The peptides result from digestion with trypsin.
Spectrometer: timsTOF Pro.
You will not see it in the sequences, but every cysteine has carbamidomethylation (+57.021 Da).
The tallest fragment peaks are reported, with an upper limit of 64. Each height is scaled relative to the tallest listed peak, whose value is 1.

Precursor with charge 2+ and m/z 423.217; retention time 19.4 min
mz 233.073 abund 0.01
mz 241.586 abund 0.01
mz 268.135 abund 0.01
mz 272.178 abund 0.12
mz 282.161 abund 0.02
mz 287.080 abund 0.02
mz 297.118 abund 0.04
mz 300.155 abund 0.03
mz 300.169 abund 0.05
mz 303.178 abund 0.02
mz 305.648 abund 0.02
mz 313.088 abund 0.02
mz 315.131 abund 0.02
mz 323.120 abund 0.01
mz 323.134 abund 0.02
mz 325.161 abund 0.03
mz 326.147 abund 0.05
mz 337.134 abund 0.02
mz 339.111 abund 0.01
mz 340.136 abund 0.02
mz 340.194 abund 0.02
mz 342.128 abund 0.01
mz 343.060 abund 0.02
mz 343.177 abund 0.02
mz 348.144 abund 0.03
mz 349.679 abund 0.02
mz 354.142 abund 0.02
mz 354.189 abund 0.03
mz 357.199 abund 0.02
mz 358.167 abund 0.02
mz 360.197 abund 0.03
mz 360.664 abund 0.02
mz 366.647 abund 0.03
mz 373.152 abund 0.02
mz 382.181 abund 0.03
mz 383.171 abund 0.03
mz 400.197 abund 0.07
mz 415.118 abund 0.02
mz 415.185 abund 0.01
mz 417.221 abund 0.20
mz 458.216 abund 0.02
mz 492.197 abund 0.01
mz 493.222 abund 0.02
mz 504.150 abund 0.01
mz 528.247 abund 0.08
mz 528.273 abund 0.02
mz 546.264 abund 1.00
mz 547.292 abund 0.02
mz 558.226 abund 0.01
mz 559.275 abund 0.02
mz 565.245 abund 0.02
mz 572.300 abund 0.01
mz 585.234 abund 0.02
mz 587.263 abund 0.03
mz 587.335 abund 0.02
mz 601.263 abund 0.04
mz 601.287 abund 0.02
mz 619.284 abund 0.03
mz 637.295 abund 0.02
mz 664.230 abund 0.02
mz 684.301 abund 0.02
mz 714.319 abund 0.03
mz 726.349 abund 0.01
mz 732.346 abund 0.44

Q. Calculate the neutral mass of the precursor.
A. 844.419 Da. Working: subtract the proton mass 1.00728 from the m/z, then multiply by 2.

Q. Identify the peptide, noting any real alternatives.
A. LWEGQGR, 0.99

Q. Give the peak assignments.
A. a_2 = 272.18; b_2-H2O = 282.16; int EGQ-H2O = 297.12; b_2 = 300.17; int EGQ = 315.13; y_3-NH3 = 343.18; y_6-NH3^2 = 358.17; y_3 = 360.20; int WEG = 373.15; y_4-NH3 = 400.20; y_4 = 417.22; y_5-H2O = 528.25; y_5 = 546.26; y_6-H2O = 714.32; y_6 = 732.35

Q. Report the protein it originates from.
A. protein O-GlcNAc transferase (CCNA_01164, A0A0H3C799), residues 666 to 672.

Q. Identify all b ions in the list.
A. b2.